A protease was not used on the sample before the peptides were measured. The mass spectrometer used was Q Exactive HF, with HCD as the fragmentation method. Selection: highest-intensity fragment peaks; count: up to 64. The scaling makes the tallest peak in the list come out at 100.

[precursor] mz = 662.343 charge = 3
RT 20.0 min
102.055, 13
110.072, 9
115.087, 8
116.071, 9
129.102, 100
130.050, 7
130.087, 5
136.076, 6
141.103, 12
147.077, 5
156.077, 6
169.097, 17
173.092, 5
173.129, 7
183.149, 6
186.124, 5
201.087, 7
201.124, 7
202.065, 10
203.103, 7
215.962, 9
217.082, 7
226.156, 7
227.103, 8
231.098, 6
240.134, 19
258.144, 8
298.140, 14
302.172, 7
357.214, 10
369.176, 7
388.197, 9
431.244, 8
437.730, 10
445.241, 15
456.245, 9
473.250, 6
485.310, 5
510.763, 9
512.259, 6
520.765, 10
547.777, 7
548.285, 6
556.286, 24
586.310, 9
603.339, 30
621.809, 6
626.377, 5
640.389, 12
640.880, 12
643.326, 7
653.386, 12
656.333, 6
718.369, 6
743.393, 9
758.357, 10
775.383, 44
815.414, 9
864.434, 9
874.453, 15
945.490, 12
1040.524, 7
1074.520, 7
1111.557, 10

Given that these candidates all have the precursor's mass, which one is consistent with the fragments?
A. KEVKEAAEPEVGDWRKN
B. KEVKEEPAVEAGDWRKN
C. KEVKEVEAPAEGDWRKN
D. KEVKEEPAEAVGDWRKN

KEVKEEPAEAVGDWRKN, candidate D.

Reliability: almost certain, 99%
Peak identities:
603.339 → y_4+
302.172 → y_4++
718.369 → y_5+
775.383 → y_6+
388.197 → y_6++
874.453 → y_7+
437.730 → y_7++
945.490 → y_8+
473.250 → y_8++
1074.520 → y_9+
621.809 → y_11++
864.434 → y_15++
258.144 → b_2+
357.214 → b_3+
485.310 → b_4+
743.393 → b_6+
456.245 → b_8++
1040.524 → b_9+
520.765 → b_9++
1111.557 → b_10+
556.286 → b_10++
586.310 → y_4-NH3+
758.357 → y_6-NH3+
240.134 → b_2-H2O+
512.259 → b_9-NH3++
547.777 → b_10-NH3++
656.333 → precursor-H2O+++
141.103 → int. PA-CO
169.097 → int. PA
173.092 → int. AE-CO
201.087 → int. AE
227.103 → int. EP
298.140 → int. EPA
369.176 → int. PAEA
102.055 → E immonium